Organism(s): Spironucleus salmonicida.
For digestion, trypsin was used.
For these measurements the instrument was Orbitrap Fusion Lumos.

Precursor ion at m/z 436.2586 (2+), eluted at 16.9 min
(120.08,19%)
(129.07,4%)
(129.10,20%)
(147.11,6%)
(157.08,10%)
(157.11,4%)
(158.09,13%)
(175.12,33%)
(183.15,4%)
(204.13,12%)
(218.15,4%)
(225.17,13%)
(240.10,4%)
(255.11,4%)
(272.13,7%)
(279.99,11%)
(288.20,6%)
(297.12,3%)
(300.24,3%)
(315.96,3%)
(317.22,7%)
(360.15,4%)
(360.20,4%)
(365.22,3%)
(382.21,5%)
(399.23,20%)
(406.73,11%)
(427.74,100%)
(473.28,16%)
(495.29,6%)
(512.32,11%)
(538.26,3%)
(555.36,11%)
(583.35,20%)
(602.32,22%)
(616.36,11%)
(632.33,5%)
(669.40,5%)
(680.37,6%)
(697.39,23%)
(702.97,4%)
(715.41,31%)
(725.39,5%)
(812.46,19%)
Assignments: 175.12 is y1 +R, 360.20 is y3 +AN, 473.28 is y4 +L, 602.32 is y5 +E, 715.41 is y6 +L, 399.23 is b3 +RLE, 512.32 is b4 +L, 583.35 is b5 +A, 697.39 is b6 +N, 157.11 is y1-H2O, 158.09 is y1-NH3, 272.13 is y2-NH3, 382.21 is b3-NH3, 495.29 is b4-NH3, 680.37 is b6-NH3, 555.36 is a5, 669.40 is a6, 427.74 is precursor-NH3²⁺
Assignment: RLELANR
Assignment confidence: firm, 99%
Theoretical neutral mass: 870.5035 Da
Error: -1.0 ppm
Explained intensity: 63%
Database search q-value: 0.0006
Protein match: Dynein heavy chain (SS50377_11139, V6M597)
Taxon: Spironucleus salmonicida
Observed mass: 870.503 Da